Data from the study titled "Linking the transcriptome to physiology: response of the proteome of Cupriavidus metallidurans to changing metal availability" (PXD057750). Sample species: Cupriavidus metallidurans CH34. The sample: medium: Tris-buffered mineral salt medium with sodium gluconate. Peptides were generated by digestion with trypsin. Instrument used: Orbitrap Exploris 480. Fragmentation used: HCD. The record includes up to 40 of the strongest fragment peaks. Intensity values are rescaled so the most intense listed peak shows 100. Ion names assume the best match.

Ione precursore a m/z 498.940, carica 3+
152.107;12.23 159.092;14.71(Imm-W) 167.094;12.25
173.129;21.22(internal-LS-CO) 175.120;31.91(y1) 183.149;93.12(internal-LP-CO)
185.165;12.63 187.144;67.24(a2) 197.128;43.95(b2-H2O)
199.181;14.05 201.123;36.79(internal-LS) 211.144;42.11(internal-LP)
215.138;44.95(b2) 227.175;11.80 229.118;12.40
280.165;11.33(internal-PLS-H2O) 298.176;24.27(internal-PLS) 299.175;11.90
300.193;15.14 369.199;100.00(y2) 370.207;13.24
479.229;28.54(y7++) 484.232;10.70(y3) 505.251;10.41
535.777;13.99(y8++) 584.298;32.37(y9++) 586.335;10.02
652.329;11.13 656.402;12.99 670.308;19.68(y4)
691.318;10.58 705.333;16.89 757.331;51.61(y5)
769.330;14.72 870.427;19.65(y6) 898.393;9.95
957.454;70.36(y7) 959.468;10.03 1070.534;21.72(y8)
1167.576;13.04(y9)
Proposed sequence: LTLPLSLSWDH[+57.0215]R 90%
Formula: C68H107N19O19
Theoretical neutral mass: 1493.7991 Da
Share of listed intensity explained: 79%
Protein: Acetyltransferase component of pyruvate dehydrogenase complex (aceF, Q1LP43)
Protein positions: 517-528
Organism: Cupriavidus metallidurans
Precursor neutral mass: 1493.798 Da
Order not shown by the fragments: L1-T2